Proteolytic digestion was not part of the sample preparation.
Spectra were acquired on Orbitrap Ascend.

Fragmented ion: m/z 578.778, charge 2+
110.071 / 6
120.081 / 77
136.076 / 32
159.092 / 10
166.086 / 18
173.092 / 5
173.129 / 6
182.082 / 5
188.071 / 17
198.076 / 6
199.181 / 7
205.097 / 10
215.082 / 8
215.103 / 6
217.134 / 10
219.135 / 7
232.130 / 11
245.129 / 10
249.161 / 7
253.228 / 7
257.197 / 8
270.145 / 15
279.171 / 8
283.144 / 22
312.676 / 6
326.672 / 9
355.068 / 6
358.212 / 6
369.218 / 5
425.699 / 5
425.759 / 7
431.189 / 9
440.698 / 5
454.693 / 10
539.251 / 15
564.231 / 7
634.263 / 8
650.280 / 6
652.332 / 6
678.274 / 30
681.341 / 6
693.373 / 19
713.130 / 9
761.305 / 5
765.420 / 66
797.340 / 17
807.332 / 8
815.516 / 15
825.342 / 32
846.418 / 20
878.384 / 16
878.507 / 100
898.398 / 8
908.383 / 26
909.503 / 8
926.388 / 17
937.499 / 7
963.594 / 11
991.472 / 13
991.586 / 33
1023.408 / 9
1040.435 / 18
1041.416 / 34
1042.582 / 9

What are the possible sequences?
FYADHPFIF
Posterior probability: 0.99
Next best: n/a

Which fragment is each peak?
[(110.071, "Imm-H"), (120.081, "Imm-F"), (136.076, "Imm-Y"), (166.086, "y(1)"), (279.171, "y(2)"), (283.144, "a(2)"), (358.212, "internal PFI"), (634.263, "b(5)"), (846.418, "y(7)"), (878.384, "b(7)"), (991.472, "b(8)")]

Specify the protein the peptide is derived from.
Serpin H1 (SERPINH1, P50454), residues 382 to 390.